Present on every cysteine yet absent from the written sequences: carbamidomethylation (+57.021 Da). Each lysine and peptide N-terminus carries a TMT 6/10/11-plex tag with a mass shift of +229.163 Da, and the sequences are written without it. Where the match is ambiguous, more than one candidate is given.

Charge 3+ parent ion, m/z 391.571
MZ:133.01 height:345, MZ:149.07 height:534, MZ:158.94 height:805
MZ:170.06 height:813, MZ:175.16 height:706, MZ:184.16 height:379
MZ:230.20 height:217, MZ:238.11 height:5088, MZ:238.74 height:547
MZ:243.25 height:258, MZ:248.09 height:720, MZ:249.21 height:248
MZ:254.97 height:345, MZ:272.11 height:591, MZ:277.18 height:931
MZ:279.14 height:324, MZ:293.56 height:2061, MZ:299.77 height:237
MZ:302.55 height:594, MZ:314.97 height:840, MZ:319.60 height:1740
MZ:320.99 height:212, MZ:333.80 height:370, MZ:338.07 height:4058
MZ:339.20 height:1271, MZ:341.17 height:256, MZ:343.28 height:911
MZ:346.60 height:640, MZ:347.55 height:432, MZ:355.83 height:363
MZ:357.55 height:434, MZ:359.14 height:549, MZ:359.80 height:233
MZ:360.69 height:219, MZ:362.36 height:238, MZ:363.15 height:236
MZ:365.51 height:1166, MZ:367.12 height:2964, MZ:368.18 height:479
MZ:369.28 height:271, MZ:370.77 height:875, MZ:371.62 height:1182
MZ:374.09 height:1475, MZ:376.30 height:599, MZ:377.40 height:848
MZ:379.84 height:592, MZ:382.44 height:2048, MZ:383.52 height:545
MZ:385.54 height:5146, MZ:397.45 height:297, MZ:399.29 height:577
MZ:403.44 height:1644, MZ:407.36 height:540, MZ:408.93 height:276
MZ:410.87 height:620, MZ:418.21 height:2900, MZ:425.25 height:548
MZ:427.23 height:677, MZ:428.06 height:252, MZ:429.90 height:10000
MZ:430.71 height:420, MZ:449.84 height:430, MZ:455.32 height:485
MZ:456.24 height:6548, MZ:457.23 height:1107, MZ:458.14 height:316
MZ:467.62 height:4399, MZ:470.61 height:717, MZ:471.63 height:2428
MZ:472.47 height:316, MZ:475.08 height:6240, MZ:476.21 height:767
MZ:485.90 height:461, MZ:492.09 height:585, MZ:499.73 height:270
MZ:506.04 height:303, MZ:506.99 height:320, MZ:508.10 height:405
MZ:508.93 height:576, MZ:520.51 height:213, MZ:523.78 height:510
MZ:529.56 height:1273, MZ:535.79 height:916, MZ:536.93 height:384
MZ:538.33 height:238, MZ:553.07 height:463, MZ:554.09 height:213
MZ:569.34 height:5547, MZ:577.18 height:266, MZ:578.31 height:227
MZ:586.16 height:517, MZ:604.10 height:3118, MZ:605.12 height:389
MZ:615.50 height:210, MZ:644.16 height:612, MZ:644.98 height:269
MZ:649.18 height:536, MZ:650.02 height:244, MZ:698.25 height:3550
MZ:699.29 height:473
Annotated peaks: 338.07: y2 +YR | 475.08: y3 +H | 238.11: y3(2+) | 604.10: y4 +E | 343.28: b1 +L | 456.24: b2 +L | 569.34: b3 +L | 698.25: b4 +E | 418.21: b5(2+) +H | 293.56: y4-18(2+) | 385.54: precursor-18(3+) | 457.23: b2 M+1 | 476.21: y3 M+1 | 605.12: y4 M+1
First choice: LLLEHYR
Assignment confidence: 99%
Modifications: only the fixed ones; Chemical formula: C52[13C]4H90N13[15N]O13; Calculated monoisotopic mass: 1171.6916 Da; Intensity explained: 42%; Backbone bonds with an ion: 5 of 6; Organism: Mus musculus; Order not fixed by the main ion series: Y6-R7

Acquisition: Sample origin: Mus musculus. Protease: trypsin. Fragmentation used: CID. Fragment m/z values are accurate only to about 0.5.